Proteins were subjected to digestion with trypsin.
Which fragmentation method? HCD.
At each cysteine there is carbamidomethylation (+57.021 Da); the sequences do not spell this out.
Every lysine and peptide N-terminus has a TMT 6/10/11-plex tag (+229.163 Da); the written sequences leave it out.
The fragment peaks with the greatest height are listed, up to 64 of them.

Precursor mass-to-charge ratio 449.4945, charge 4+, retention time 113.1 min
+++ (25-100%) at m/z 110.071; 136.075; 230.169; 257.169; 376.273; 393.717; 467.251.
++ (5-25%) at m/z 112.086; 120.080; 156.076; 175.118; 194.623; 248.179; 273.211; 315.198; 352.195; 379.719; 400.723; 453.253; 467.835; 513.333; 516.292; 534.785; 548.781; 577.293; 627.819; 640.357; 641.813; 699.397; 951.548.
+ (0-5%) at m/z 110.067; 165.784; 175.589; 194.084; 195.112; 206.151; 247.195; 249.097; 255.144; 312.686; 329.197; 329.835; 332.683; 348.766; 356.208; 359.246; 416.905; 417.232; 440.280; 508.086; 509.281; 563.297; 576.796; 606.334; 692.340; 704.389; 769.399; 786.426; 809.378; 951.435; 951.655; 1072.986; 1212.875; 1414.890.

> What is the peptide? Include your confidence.
ARAEEFYGEHK - confident

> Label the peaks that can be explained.
110.071 -> H immonium, 112.086 -> R-NH3 immonium, 120.080 -> F immonium, 136.075 -> Y immonium, 230.169 -> whole tag, 257.169 -> y2²⁺, 273.211 -> a1, 312.686 -> y3-H2O²⁺, 329.197 -> b4²⁺, 359.246 -> y1-NH3, 376.273 -> y1, 393.717 -> b5²⁺, 440.280 -> b2-NH3, 467.251 -> b6²⁺, 513.333 -> y2, 548.781 -> b7²⁺, 577.293 -> b8²⁺, 640.357 -> b4-NH3, 641.813 -> b9²⁺, 699.397 -> y4, 769.399 -> b5-NH3, 786.426 -> b5

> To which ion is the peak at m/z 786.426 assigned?
The signal at m/z 786.426 is annotated b5: the first 5 residues (ARAEE), charge 1+.